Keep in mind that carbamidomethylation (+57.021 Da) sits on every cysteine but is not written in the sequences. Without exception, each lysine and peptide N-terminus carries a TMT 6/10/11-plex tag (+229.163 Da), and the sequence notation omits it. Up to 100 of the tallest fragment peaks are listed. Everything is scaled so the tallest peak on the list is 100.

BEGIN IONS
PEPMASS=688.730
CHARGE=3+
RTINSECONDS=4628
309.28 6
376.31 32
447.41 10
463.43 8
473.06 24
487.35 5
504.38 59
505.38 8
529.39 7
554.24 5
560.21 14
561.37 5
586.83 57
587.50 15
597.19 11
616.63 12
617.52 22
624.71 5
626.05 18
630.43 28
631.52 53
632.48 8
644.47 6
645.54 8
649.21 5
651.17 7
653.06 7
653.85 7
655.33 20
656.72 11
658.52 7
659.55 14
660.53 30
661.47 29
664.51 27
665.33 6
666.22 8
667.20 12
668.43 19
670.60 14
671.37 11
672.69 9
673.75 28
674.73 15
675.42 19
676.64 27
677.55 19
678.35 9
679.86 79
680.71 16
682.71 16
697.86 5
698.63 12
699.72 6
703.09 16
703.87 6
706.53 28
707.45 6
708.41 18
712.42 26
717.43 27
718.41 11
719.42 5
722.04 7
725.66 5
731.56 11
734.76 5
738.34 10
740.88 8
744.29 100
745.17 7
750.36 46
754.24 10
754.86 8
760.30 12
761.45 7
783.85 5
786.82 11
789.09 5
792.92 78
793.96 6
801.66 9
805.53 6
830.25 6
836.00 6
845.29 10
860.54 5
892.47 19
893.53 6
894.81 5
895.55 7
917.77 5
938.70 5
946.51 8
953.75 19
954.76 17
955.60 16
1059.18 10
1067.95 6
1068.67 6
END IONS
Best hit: DKIELDSSSPASK
Est. probability: 0.99
Molecular formula: C81[13C]12H157N18[15N]3O30 | Theoretical neutral mass: 2063.1719 Da | Explained intensity: 22% | Bonds covered: 8 of 12 | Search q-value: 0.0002 | Measured neutral mass: 2063.168 Da | Order not shown by the fragments: K2-E4, P10-A11
Matched peaks: y_1 at 376.31; y_2 at 463.43; y_4 at 631.52; y_6 at 805.53; y_7 at 892.47; y_8 2+ at 504.38; y_12 2+ at 860.54; b_4 2+ at 473.06; b_6 2+ at 586.83; b_7 2+ at 630.43; b_9 2+ at 717.43; b_11 2+ at 801.66; b_12 2+ at 845.29; y_4 13C at 632.48; y_7 13C at 893.53

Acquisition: The origin of the sample is Homo sapiens. Protease: trypsin. Spectra from Orbitrap Fusion Lumos, fragmentation method CID. Low-resolution MS/MS; allow 0.5 m/z on fragment masses.